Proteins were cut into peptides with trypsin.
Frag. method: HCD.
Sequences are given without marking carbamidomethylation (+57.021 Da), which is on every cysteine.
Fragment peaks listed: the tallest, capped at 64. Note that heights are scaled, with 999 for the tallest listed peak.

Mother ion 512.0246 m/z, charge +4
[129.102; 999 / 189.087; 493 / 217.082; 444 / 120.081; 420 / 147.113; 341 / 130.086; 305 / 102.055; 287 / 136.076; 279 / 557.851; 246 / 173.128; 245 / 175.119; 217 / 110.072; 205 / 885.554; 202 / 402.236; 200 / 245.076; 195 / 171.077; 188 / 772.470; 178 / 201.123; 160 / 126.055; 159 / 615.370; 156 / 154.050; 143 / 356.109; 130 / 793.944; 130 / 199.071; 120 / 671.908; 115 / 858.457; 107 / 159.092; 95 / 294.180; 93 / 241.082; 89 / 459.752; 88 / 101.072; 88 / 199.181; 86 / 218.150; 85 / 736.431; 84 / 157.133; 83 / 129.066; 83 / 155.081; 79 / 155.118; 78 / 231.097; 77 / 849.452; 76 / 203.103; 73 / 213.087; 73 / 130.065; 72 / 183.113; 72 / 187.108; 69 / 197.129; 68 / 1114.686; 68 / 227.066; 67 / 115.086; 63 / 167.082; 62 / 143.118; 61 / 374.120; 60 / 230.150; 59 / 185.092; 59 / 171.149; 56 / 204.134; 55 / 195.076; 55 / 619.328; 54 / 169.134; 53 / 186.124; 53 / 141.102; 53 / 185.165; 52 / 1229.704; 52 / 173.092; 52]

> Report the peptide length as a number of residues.
18 amino acid residues.

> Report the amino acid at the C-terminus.
K = lysine.

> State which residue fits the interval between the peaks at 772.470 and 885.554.
The gap equals 113.084 and corresponds to leucine or isoleucine (L/I), which has a residue mass of 113.084.

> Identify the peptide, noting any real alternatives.
ISEEDELDTKLTRIPSAK
ID confidence: confident, 99%

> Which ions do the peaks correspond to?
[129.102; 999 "y1-H2O" / 189.087; 493 "unknown" / 217.082; 444 "unknown" / 120.081; 420 "unknown" / 147.113; 341 "y1" / 130.086; 305 "y1-NH3" / 102.055; 287 "E immonium" / 136.076; 279 "unknown" / 557.851; 246 "y10(2+)" / 173.128; 245 "a2" / 175.119; 217 "unknown" / 110.072; 205 "unknown" / 885.554; 202 "y8" / 402.236; 200 "y4" / 245.076; 195 "unknown" / 171.077; 188 "unknown" / 772.470; 178 "y7" / 201.123; 160 "b2" / 126.055; 159 "unknown" / 615.370; 156 "y11(2+)" / 154.050; 143 "unknown" / 356.109; 130 "int(EED-H2O)" / 793.944; 130 "y14(2+)" / 199.071; 120 "unknown" / 671.908; 115 "y12(2+)" / 858.457; 107 "y15(2+)" / 159.092; 95 "unknown" / 294.180; 93 "unknown" / 241.082; 89 "unknown" / 459.752; 88 "unknown" / 101.072; 88 "unknown" / 199.181; 86 "unknown" / 218.150; 85 "y2" / 736.431; 84 "y13(2+)" / 157.133; 83 "unknown" / 129.066; 83 "unknown" / 155.081; 79 "unknown" / 155.118; 78 "unknown" / 231.097; 77 "unknown" / 849.452; 76 "y15-H2O(2+)" / 203.103; 73 "unknown" / 213.087; 73 "unknown" / 130.065; 72 "unknown" / 183.113; 72 "b2-H2O" / 187.108; 69 "unknown" / 197.129; 68 "unknown" / 1114.686; 68 "y10" / 227.066; 67 "unknown" / 115.086; 63 "unknown" / 167.082; 62 "unknown" / 143.118; 61 "unknown" / 374.120; 60 "int(EED)" / 230.150; 59 "unknown" / 185.092; 59 "unknown" / 171.149; 56 "unknown" / 204.134; 55 "unknown" / 195.076; 55 "unknown" / 619.328; 54 "unknown" / 169.134; 53 "unknown" / 186.124; 53 "unknown" / 141.102; 53 "unknown" / 185.165; 52 "unknown" / 1229.704; 52 "unknown" / 173.092; 52 "unknown"]

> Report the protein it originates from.
Astrocytic phosphoprotein PEA-15 (PEA15, Q15121), residues 89 to 106.

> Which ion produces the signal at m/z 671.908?
The ion observed at m/z 671.908 is y12(2+). It represents the last 12 residues (LDTKLTRIPSAK), charge 2+.

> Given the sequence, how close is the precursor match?
Calculated m/z: 512.0245; error: +0.2 ppm.

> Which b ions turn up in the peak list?
b2.